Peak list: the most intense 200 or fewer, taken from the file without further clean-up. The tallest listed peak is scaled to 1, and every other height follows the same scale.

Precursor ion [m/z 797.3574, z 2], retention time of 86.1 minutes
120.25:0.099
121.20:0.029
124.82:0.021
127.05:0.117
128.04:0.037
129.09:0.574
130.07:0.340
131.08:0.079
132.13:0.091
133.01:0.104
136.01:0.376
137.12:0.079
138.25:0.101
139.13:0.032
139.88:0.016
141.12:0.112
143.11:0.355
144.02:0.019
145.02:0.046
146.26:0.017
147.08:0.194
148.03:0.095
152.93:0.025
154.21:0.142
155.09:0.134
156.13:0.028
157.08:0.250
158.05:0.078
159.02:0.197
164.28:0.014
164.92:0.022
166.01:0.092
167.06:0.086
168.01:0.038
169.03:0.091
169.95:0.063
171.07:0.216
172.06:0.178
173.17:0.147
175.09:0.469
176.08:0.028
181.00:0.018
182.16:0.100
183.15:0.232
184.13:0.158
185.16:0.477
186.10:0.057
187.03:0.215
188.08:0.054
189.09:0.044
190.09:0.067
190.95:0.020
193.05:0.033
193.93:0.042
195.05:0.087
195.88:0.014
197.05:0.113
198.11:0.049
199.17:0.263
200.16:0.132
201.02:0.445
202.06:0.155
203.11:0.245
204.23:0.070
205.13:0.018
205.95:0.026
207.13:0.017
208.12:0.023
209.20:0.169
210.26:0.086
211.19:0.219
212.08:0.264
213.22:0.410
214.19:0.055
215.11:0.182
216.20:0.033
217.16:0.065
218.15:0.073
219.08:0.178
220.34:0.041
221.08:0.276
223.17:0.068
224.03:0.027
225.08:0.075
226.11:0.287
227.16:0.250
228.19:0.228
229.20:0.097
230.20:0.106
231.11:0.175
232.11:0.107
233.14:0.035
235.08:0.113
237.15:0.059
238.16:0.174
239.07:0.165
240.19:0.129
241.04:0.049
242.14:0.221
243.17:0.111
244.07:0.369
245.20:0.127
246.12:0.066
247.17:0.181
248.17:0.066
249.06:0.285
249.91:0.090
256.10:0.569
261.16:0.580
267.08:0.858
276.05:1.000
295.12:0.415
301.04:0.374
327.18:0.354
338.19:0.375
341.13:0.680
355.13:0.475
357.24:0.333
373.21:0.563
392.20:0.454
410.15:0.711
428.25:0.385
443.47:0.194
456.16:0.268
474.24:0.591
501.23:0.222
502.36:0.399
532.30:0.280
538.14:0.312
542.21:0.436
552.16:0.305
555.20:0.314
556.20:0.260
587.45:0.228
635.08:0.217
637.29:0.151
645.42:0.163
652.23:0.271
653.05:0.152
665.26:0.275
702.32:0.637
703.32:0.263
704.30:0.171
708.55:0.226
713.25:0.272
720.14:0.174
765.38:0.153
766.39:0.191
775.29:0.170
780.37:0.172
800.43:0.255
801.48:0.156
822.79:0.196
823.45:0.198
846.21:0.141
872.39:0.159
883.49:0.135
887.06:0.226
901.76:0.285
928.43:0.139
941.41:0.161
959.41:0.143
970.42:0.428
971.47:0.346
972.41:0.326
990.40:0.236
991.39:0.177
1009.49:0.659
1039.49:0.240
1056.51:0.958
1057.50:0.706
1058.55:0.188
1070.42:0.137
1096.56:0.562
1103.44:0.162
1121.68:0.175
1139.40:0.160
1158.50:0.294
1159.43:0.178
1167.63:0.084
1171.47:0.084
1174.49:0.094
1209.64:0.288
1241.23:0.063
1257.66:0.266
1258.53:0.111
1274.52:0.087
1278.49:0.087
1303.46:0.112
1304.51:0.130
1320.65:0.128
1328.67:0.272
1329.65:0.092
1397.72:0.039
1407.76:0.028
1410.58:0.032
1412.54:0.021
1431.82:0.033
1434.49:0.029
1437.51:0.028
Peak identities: y(1)+ +K = 147.08 | y(2)+ +N = 261.16 | y(3)+ +M = 392.20 | y(4)+ +Y = 555.20 | y(5)+ +F = 702.32 | y(7)+ +AV = 872.39 | y(8)+ +S = 959.41 | y(9)+ +P = 1056.51 | y(10)+ +D = 1171.47 | b(2)+ +GA = 129.09 | b(3)+ +M[Oxidation] = 276.05 | b(5)+ +FD = 538.14 | b(10)+ = 1039.49 | y(8)-H2O+ = 941.41 | b(8)-H2O+ = 775.29 | Imm-Y = 136.01 | y(5)+ isotope = 703.32 | y(9)+ isotope = 1057.50
First choice: GAM[Oxidation]FDPSAVFYMNK
Posterior probability: 99%
Calculated mass: 1592.7003 Da | Intensity explained: 18% | From protein: Fructose-1,6-bisphosphatase (glpX, I7FJN7) | Position in protein: 137-150 | Precursor neutral mass: 1592.700 Da | Residues the ladder does not order: G1-A2, A8-V9

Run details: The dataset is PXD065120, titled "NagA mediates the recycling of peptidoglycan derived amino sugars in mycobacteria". Sample origin: Mycolicibacterium smegmatis. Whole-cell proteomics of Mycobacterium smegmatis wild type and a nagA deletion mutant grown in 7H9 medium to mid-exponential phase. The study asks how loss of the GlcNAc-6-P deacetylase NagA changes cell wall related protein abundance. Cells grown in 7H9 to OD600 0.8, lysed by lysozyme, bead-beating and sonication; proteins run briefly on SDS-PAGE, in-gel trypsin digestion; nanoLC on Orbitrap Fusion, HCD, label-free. Experimental condition: material: whole cells; medium: Middlebrook 7H9; time: mid-exponential phase (OD600 0.8); genotype: nagA deletion mutant. The proteins were cleaved with trypsin. The peptides were measured on Orbitrap Fusion. Low-resolution MS/MS; allow 0.5 m/z on fragment masses.